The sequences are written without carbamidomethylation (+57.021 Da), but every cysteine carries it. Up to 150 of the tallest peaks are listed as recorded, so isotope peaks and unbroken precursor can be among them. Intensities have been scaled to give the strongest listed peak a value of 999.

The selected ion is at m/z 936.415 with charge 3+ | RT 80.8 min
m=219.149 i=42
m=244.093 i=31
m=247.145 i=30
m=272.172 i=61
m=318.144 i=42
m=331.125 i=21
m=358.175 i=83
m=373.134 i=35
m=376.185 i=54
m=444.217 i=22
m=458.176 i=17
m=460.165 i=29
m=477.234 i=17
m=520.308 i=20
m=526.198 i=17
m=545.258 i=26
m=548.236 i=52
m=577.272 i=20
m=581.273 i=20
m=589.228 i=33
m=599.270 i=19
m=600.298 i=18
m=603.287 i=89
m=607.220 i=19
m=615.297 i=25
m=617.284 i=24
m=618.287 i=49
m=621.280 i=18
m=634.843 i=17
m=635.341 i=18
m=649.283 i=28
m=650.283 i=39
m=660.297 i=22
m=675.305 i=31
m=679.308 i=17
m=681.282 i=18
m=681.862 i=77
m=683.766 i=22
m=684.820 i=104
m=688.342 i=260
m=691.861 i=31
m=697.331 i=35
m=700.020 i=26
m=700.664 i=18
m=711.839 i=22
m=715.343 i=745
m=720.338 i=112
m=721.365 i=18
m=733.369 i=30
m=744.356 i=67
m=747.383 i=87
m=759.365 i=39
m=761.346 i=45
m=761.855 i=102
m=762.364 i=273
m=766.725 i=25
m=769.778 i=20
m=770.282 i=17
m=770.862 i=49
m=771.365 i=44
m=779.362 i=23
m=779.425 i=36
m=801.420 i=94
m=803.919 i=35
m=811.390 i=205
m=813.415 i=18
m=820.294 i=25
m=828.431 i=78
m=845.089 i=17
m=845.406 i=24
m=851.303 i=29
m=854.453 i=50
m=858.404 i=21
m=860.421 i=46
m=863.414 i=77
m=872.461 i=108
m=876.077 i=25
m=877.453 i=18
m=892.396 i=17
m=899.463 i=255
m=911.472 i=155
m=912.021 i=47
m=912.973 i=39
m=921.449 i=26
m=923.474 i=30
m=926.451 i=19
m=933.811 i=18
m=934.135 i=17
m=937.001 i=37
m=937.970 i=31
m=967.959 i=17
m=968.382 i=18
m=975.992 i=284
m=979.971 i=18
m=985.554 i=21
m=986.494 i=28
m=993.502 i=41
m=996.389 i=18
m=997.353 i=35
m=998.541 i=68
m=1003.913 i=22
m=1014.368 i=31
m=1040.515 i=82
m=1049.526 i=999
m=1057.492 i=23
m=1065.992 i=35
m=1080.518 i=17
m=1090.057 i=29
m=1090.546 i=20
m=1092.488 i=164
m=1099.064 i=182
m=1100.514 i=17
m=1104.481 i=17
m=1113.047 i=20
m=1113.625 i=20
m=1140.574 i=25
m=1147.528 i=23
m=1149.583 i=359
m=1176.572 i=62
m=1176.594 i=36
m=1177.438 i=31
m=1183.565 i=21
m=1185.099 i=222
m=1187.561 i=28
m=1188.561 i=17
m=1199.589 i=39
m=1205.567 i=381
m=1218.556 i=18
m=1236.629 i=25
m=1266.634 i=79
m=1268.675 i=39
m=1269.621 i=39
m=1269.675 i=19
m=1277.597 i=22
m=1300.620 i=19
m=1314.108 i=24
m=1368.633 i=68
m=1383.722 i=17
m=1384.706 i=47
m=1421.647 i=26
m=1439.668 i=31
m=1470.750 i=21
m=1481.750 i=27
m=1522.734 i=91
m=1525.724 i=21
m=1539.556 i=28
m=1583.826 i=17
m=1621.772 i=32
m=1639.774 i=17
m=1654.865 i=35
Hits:
1. DQESFDEYYSQM(ox)PWLALPFGDPR | 0.90
Mods: oxidation on M12
Calculated mass: 2806.2221 Da
Cleavages seen: 13 of 22
Order not fixed by the main ion series: D1-Q2, F5-E7, S10-M12, P13-W14, P18-F19, G20-D21, P22-R23
Fragment matches: {"688.342": "y6", "1092.488": "y18-NH3 2+", "872.461": "y8", "801.420": "y7", "272.172": "y2", "854.453": "y8-H2O", "1268.675": "y11", "997.353": "b8-NH3", "373.134": "b3", "589.228": "b5-H2O", "1014.368": "b8", "1177.438": "b9", "244.093": "b2", "851.303": "b7", "460.165": "b4", "1539.556": "b12", "444.217": "y4", "985.554": "y9", "1269.675": "y11 M+1", "635.341": "y11 2+ M+1", "634.843": "y11 2+"}
Looks chimeric with: FVEGDTITGGDLYATVFENTLMNHLVALPPDAMGK/4 at m/z 934.96, with b2 247.145, b3 376.185, b5 548.236, y6 618.287, b6 649.283, y7 715.343, b7 762.364, y8 828.431, b8 863.414, y9 899.463, b12 1205.567, b13 1368.633, b14 1439.668, b16 1639.774

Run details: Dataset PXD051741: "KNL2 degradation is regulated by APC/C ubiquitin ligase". Taxonomy: Arabidopsis thaliana. Sample details: extract: IgG bead affinity purification, in-gel tryptic digest. The peptides result from digestion with trypsin. Instrument | maXis.